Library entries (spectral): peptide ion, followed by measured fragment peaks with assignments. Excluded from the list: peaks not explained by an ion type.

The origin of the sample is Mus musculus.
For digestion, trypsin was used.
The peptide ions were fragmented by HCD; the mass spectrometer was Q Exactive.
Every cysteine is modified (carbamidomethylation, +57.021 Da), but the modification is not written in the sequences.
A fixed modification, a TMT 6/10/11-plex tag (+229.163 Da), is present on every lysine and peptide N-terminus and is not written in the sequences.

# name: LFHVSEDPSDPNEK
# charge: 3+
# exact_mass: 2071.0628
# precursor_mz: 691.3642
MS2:
102.056  7.7 = E immonium
110.072  72.9 = H immonium
167.082  6.7 = internal PS-H2O
185.093  5.9 = internal PS
212.103  5.6 = internal PN
230.170  100.0 = whole tag
282.109  11.0 = internal DPS-H2O
300.119  13.5 = internal DPS
314.195  30.6 = b3^2+
315.260  8.3 = a1
332.110  5.5 = internal SED
343.255  24.9 = b1
358.711  6.3 = y4^2+
376.276  82.2 = y1
398.239  7.2 = b5-H2O^2+
407.245  9.0 = b5^2+
462.328  10.1 = a2
487.308  7.0 = y2-H2O
490.323  58.6 = b2
505.319  19.0 = y2
529.280  13.4 = b7^2+
599.387  14.7 = a3
602.334  5.5 = y3-NH3
619.362  17.7 = y3
627.382  42.4 = b3
716.415  56.9 = y4
726.450  10.6 = b4
1057.553  7.2 = b7
Assignment confidence: near certain

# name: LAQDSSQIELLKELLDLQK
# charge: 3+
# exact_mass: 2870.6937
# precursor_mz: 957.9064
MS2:
230.170  100.0 = whole tag
315.260  14.5 = a1
343.255  30.1 = b1
376.276  33.3 = y1
386.297  3.5 = a2
414.292  15.1 = b2
486.323  2.3 = y2-H2O
487.307  5.1 = y2-NH3
504.335  12.0 = y2
514.356  2.5 = a3
542.351  9.0 = b3
617.419  44.4 = y3
657.377  36.5 = b4
713.475  2.8 = internal ELLK
722.958  4.7 = y8^2+
732.445  13.0 = y4
744.407  5.0 = b5
779.502  3.0 = y9^2+
780.002  3.8 = y9^2+ isotope
828.503  3.0 = y5-NH3
831.443  3.3 = b6
836.043  3.4 = y10^2+
845.530  9.9 = y5
893.026  5.4 = b12^2+
893.532  7.8 = b12^2+ isotope
941.588  3.0 = y6-NH3
952.230  5.3 = parent-NH3^3+
1014.089  5.0 = b14^2+
1069.646  2.7 = y7-H2O
1070.635  3.3 = b15^2+
1072.582  3.9 = b8
1087.660  6.5 = y7
1108.174  2.6 = y15^2+
1108.670  4.2 = y15^2+ isotope
1128.149  6.0 = b16^2+
1128.653  12.1 = b16^2+ isotope
1201.625  8.0 = b9
1314.708  3.6 = b10
1427.795  4.0 = b11
Assignment confidence: near certain

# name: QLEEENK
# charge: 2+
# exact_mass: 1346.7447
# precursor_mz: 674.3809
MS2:
230.170  100.0 = whole tag
330.234  21.3 = a1
358.229  49.8 = b1
376.276  17.4 = y1
443.318  4.5 = a2
471.314  16.6 = b2
473.293  5.0 = y2-NH3
490.319  16.6 = y2
572.361  3.5 = a3
600.356  19.5 = b3
619.361  12.4 = y3
665.377  3.7 = parent-H2O^2+
665.871  7.4 = parent-NH3^2+
701.404  3.3 = a4
729.397  10.3 = b4
748.406  12.2 = y4
830.447  2.8 = a5
858.444  9.6 = b5
877.447  9.9 = y5
972.488  4.6 = b6
990.530  13.8 = y6
Assignment confidence: near certain